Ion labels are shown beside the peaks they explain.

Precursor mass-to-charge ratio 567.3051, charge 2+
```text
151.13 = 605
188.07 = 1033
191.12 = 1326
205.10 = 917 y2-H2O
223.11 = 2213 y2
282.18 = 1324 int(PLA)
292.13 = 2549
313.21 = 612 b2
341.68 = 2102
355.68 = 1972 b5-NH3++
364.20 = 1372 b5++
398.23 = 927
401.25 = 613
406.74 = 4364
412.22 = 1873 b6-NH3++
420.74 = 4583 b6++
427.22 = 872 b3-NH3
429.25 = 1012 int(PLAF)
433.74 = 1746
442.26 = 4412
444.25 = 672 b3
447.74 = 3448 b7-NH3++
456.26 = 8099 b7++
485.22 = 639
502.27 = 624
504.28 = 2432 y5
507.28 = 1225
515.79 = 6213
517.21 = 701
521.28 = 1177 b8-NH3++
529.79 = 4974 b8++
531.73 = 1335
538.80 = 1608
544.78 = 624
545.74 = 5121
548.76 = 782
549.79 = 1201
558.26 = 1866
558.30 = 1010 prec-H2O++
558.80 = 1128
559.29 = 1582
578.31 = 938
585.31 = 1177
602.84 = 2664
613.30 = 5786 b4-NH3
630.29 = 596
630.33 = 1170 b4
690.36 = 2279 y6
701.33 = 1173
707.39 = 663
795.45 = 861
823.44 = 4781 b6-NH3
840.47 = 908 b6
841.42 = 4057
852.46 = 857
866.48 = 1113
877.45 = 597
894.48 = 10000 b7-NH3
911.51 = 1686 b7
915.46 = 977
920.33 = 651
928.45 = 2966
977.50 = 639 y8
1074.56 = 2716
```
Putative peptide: RRMWPLAFG (near certain)
Calculated mass: 1132.5964 Da
Matched intensity: 50%
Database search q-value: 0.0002
Protein's organism: Homo sapiens

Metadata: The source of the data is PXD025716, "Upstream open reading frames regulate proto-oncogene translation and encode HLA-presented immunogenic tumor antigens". Organism: Homo sapiens. Recorded for this sample: material: CD34-enriched hematopoietic progenitor cells from mobilized blood; clinical group: benign (no hematological malignancy); extract: HLA class I peptides (W6/32 immunoaffinity); method: nano-LC-MS/MS, Orbitrap Fusion Lumos, CID, positive. The experiment did not involve protease digestion of the sample. The experiment used CID for fragmentation.